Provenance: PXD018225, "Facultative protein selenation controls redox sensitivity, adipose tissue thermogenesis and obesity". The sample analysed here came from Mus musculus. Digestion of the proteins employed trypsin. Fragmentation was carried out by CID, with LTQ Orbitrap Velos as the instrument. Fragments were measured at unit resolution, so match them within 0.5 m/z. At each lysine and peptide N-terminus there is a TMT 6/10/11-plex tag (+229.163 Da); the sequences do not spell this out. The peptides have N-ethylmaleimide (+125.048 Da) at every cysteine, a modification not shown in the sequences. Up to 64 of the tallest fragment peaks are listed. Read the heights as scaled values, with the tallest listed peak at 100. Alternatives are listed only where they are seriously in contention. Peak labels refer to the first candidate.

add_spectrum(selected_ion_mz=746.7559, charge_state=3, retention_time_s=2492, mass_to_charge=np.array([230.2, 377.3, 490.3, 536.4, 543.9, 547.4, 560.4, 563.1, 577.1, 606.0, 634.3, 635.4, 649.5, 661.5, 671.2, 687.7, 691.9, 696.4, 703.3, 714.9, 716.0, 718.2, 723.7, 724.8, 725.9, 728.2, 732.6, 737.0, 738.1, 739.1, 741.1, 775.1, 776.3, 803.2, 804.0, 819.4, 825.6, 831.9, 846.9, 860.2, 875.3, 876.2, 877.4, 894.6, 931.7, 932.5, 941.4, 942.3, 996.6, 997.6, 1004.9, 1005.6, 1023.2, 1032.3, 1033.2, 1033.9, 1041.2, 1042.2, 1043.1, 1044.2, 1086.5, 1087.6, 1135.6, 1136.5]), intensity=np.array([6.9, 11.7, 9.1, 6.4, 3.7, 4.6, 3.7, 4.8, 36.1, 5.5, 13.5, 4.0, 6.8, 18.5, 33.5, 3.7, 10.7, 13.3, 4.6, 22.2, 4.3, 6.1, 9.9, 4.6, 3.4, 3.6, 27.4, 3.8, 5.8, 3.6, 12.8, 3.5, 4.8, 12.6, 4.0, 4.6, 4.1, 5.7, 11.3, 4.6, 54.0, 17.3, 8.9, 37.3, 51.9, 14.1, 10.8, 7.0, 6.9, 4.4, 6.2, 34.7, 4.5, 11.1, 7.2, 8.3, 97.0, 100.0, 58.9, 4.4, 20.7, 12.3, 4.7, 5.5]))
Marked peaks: y8 819.4 | y11 +PIG 1086.5 | y11 2+ 543.9 | y14 2+ +GFR 723.7 | y17 2+ +SGT 846.9 | y18 2+ +G 875.3 | y19 2+ +L 931.7 | b1 +F 377.3 | b2 +L 490.3 | b3 +G 547.4 | b8 996.6 | b19 2+ 932.5 | y4-NH3 560.4 | y14-H2O 2+ 714.9 | b9-NH3 1135.6 | b18-H2O 2+ 894.6 | y4 or b9 2+ 577.1 | y5 or b4 634.3 | y16 2+ or b15 2+ 803.2 | p-H2O 3+ 741.1 | b8 iso1 997.6 | y11 iso1 1087.6
ID: FLGSGTGFRPIGGGAGGSGK
Probability: 0.99
Lower-ranked matches: none
Formula: C94[13C]8H162N26[15N]2O28
Precursor mass error: +6.1 ppm
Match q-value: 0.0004
Source protein: Exostosin-like 3 (Extl3, Q9WVL6)
Protein's organism: Mus musculus
Measured neutral mass: 2237.246 Da
Order not fixed by the main ion series: S4-T6, G7-F8, P10-G12, G13-G19